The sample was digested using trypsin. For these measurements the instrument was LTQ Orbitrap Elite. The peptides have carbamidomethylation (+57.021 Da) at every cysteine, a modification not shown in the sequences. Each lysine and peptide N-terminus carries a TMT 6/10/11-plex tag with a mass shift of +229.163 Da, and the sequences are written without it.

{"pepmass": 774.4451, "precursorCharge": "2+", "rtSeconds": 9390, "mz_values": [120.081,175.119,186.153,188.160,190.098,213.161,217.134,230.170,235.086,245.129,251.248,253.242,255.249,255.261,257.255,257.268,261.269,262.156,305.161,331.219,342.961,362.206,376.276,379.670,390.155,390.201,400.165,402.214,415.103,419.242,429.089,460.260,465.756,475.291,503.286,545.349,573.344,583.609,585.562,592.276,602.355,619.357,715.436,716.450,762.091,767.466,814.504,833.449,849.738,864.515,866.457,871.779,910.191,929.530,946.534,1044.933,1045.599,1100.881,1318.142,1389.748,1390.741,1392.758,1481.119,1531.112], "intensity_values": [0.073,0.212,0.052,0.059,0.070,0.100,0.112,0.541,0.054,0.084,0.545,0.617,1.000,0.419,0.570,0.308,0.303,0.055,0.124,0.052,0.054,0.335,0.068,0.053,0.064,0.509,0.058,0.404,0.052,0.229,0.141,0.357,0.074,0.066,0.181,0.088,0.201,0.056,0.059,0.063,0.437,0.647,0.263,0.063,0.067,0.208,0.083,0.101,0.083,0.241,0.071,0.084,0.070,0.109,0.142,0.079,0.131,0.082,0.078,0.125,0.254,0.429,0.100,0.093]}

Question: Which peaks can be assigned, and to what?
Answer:
m/z 175.12: y1 +R
m/z 419.24: y3 +PF
m/z 619.36: y5 +SL
m/z 833.45: y7 +VD
m/z 946.53: y8 +L
m/z 1045.60: y9 +V
m/z 390.20: b1 +C
m/z 503.29: b2 +I
m/z 602.36: b3 +V
m/z 715.44: b4 +L
m/z 814.50: b5 +V
m/z 929.53: b6 +D
m/z 305.16: y2-NH3
m/z 402.21: y3-NH3
m/z 362.21: a1
m/z 475.29: a2
m/z 120.08: Imm-F
m/z 230.17: intact tag

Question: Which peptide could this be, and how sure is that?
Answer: CIVLVDSLPFR 99%

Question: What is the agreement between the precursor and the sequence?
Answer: Taking 774.4445 as the calculated m/z, the error equals +0.8 ppm.

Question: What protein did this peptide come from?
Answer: 40S ribosomal protein S8 (A0A3Q2EBP2), residues 130 to 140.

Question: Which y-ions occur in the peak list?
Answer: y1, y3, y5, y7, y8 and y9.

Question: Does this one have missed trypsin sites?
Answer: No site was missed.